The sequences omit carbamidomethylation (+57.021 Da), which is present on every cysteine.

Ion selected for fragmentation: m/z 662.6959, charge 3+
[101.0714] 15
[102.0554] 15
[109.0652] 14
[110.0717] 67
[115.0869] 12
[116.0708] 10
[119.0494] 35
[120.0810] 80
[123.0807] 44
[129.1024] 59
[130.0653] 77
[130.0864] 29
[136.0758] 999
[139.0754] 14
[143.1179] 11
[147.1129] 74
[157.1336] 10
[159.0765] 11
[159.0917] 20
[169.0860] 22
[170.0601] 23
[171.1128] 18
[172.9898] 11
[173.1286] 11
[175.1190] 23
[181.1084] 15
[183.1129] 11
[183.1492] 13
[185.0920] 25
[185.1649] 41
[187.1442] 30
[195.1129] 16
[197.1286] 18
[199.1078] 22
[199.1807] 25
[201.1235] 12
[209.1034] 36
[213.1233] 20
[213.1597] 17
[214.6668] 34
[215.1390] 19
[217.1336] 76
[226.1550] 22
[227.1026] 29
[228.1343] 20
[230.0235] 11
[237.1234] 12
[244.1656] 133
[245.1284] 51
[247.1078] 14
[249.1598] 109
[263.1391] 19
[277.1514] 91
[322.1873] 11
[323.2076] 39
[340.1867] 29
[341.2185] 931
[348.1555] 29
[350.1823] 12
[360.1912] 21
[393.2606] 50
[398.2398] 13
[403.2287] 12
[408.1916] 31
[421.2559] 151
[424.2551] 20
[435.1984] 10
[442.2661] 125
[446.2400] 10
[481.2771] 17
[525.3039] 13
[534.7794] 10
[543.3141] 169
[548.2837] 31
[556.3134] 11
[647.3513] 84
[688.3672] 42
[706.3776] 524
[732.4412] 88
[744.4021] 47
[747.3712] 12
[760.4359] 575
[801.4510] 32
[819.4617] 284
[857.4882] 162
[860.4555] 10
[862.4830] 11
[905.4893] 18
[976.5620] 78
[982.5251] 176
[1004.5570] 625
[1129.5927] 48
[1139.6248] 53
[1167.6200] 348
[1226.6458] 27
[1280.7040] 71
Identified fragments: immonium E at 102.06, immonium H at 110.07, immonium F at 120.08, y1-H2O+ at 129.10, y1-NH3+ at 130.09, immonium Y at 136.08, y1+ at 147.11, y3++ at 171.11, int(AH-CO) at 181.11, a2+ at 185.16, int(PP) at 195.11, int(TP) at 199.11, int(AH) at 209.10, y4-NH3++ at 213.12, b2+ at 213.16, int(PF-CO) at 217.13, y2-H2O+ at 226.16, int(PE) at 227.10, y2+ at 244.17, int(PF) at 245.13, int(IAH) at 322.19, y3-H2O+ at 323.21, int(PEL) at 340.19, y3+ at 341.22, a4+ at 393.26, int(PFY) at 408.19, b4+ at 421.26, y4-H2O+ at 424.26, int(AHPE) at 435.20, y4+ at 442.27, y5-H2O+ at 525.30, y5+ at 543.31, b6+ at 647.35, y6-H2O+ at 688.37, y6+ at 706.38, a7+ at 732.44, int(PELPFY) at 747.37, b7+ at 760.44, y7-H2O+ at 801.45, y7+ at 819.46, b8+ at 857.49, a9+ at 976.56, y8+ at 982.53, b9+ at 1004.56, y9+ at 1129.59, a10+ at 1139.62, b10+ at 1167.62, y10+ at 1226.65, b11+ at 1280.70
Assignment: VIAHPELPFYLYTTPPK
Confidence: 95%
Modifications: none; Monoisotopic mass: 1985.0662 Da; Precursor error: -0.2 ppm; Backbone bonds with an ion: 13 of 16; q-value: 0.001; Neutral mass: 1985.066 Da; Order taken from the database: V1-I2, A3-H4, P5-E6

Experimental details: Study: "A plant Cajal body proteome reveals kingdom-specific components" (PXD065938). The sample comes from Nicotiana benthamiana. Sample conditions: material: leaf; extract: streptavidin-enriched biotinylated proteins; treatment: biotin labelling; method: Q Exactive HF, top7; pooled peak list. Digest: trypsin. Where isotope peaks gave a fragment's charge, it was converted to its singly charged m/z.